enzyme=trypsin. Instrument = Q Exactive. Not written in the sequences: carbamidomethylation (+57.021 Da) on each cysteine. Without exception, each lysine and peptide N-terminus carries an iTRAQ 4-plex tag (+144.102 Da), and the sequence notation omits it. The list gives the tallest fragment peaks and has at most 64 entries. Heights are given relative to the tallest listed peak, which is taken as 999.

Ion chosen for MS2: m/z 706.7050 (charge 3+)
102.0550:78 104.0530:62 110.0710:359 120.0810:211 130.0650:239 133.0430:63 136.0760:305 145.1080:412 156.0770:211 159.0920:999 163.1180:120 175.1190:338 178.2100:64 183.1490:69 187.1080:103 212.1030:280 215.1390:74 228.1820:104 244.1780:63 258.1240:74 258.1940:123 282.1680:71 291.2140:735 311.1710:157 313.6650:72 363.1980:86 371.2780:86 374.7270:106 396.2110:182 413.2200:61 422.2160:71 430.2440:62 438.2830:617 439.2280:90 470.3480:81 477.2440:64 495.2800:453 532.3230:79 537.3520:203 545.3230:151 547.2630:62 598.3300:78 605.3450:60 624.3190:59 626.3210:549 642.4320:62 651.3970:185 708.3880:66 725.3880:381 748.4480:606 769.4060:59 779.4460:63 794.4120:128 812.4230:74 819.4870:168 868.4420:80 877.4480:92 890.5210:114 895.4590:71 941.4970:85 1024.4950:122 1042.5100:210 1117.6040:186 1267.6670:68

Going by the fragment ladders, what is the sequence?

Precursor: m/z 706.7050; charge: 3+; neutral mass: 2117.093 Da.

y ions: C-terminus first, starting mass water plus a proton (19.018):
y1 291.2140: +272.1962 = K(+144.10)
y2 438.2830: +147.0690 = F
y3 537.3520: +99.0690 = V
y4 651.3970: +114.0450 = N
y5 748.4480: +97.0510 = P
y6 819.4870: +71.0390 = A
y7 890.5210: +71.0340 = A
From the last y ion up to MH+: 1227.58 = a stretch of undetermined residues

b series read N-terminus first; origin at a proton (1.007):
b1 282.1680: +281.1607 = H with the terminal +144.10
b2 396.2110: +114.0430 = N
b3 495.2800: +99.0690 = V
b4 626.3210: +131.0410 = M
b5 725.3880: +99.0670 = V
b6 812.4230: +87.0350 = S
b8 1042.5100: +230.0870 = possibly E + T

From b 1042.5100, y 890.5210 and the neutral mass: 186.08 = W

What the steps support is HNVMVS[gap 230.0870]WAAPNVFK; they leave the rest open.

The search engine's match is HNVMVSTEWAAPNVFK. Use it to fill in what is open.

230.0870: TE, 230.090 by calculation
Its calculated mass is 2117.097 Da, and the precursor gives 2117.093.

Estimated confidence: almost certain, 99%
Peaks accounted for: 159.0920 -> immonium W, 291.2140 -> y1+, 438.2830 -> y2+, 748.4480 -> y5+, 626.3210 -> b4+, 495.2800 -> b3+, 145.1080 -> tag ion, 725.3880 -> b5+, 110.0710 -> immonium H, 212.1030 -> PN internal, 120.0810 -> immonium F, 1042.5100 -> b8+, 537.3520 -> y3+, 651.3970 -> y4+, 396.2110 -> b2+, 819.4870 -> y6+, 311.1710 -> PNV internal, 794.4120 -> b6-H2O+, 1024.4950 -> b8-H2O+, 890.5210 -> y7+, 374.7270 -> y5++, 187.1080 -> VS internal, 363.1980 -> b5++, 102.0550 -> immonium E, 812.4230 -> b6+, 258.1240 -> WA internal, 313.6650 -> b4++, 282.1680 -> b1+, 895.4590 -> b7-H2O+, 104.0530 -> immonium M